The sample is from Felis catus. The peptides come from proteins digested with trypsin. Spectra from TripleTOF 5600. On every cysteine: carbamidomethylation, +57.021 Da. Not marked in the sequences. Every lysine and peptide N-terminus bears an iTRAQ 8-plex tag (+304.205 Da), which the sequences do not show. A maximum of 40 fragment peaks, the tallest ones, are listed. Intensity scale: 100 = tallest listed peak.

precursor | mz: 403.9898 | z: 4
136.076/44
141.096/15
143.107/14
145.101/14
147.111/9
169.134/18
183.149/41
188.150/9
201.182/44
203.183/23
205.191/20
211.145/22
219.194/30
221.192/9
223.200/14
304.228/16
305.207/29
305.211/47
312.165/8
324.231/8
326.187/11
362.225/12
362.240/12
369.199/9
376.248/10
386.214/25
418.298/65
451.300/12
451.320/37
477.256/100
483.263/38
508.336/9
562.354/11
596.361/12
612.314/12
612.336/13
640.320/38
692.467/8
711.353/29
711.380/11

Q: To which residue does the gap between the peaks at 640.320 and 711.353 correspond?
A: Observed difference: 71.033. Matching residue: alanine (A). Residue mass: 71.037.

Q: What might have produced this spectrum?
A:
1) GDYAPILQK - confident

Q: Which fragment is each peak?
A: 136.076 (imm Y) | 305.211 (whole tag) | 362.240 (b1) | 451.320 (y1) | 477.256 (b2) | 562.354 (y2-NH3) | 612.336 (a3) | 640.320 (b3) | 692.467 (y3) | 711.353 (b4)

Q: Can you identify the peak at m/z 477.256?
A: At m/z 477.256 the ion is b2, which denotes the first 2 residues (GD), charge 1+.